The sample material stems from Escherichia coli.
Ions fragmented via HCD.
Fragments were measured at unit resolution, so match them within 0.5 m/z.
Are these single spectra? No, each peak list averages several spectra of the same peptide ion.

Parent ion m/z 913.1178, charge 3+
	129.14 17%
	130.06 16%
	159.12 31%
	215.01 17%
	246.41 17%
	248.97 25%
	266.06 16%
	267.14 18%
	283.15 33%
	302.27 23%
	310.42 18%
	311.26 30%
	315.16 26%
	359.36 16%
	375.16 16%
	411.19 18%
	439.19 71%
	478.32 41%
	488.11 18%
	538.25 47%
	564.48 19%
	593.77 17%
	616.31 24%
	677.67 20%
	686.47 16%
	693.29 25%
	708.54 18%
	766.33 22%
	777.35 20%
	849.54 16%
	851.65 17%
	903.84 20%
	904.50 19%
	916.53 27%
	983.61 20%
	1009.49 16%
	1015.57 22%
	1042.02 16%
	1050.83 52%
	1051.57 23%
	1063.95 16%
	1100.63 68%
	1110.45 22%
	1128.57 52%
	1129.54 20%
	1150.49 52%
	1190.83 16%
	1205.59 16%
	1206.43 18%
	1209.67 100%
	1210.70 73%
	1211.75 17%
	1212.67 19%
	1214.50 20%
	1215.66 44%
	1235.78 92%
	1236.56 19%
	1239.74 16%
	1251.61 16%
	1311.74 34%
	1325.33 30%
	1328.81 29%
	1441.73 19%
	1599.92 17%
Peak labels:
- y4, 478.32
- y8, 916.53
- y10 +PD, 1128.57
- y11 +S, 1215.66
- y12 +L, 1328.81
- y13 +L, 1441.73
- y15 +GT, 1599.92
- y19(2+), 1015.57
- y19(3+), 677.67
- y20(2+) +A, 1050.83
- y21(2+) +V, 1100.63
- y22(2+) +V, 1150.49
- y23(2+) +Q, 1214.50
- b2 +M[+15.9949]Y, 311.26
- b3 +Q, 439.19
- b4 +V, 538.25
- y1-H2O, 129.14
- y12-NH3, 1311.74
- y20-H2O(2+), 1042.02
- b7-H2O, 777.35
- b23-H2O(2+), 1251.61
- a2, 283.15
- a3, 411.19
- y10 M+1, 1129.54
Peptide candidates:
1. M[+15.9949]YQVVASDLDGTLLSPDHTLSPYAK, very strong, 99%
Modified residues: oxidation on M1; Elemental formula: C121H189N29O41S; Intensity explained: 44%; Protein match: Pyridoxal phosphate phosphatase YigL (yigL, P27848); Residues: 1-25; Order not shown by the fragments: M1-Y2, S7-D10, G11-T12, P16-D17, H18-S21, P22-K25